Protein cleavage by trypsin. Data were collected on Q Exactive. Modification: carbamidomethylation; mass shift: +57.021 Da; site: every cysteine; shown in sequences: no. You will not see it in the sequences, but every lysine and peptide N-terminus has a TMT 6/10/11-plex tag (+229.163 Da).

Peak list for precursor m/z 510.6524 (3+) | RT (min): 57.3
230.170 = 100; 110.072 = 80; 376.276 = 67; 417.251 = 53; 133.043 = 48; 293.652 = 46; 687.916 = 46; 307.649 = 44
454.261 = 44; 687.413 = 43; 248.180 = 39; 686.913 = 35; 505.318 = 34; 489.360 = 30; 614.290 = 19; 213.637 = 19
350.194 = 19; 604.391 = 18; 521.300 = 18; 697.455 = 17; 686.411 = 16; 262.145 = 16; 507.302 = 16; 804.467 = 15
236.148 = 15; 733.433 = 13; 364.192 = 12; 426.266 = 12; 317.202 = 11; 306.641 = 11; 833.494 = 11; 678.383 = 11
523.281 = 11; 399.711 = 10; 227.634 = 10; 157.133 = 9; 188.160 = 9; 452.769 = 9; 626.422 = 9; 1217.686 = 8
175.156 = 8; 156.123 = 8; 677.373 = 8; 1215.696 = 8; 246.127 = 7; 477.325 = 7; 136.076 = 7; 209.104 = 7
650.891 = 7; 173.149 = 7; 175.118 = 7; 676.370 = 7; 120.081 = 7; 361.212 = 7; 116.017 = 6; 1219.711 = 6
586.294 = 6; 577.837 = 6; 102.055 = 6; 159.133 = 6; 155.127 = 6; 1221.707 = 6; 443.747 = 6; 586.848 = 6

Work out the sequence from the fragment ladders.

Taking the precursor at m/z 510.6524 with its charge of 3+, we get a neutral mass of 1528.935 Da.

The y ions, taken from the C-terminus, build up from water plus a proton (19.018):
y1 376.276: +357.258 = K(+229.16)
y2 489.360: +113.084 = L/I
y3 626.422: +137.062 = H
y4 697.455: +71.033 = A
From the last y ion to the whole peptide (MH+): 832.49 = residues left unassigned

b ions in order from the N-terminus, measured from a proton (1.007):
b1 361.212: +360.205 = M with the terminal +229.16
b3 833.494: +472.282 = a gap that may be D + K(+229.16) (this step gives no order)

From these steps alone: M[472.282]AHLK. Any L could be I.

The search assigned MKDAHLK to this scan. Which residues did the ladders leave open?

Gap 472.282 -> K[TMT6plex]D (472.285)
Whole peptide: calculated 1528.937 Da, measured 1528.935.

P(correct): 98%
Ions assigned: 110.072 imm(H), 230.170 tag ion, 361.212 b1, 376.276 y1, 417.251 b3++, 452.769 b4++, 489.360 y2, 521.300 b5++, 577.837 b6++, 626.422 y3, 697.455 y4, 833.494 b3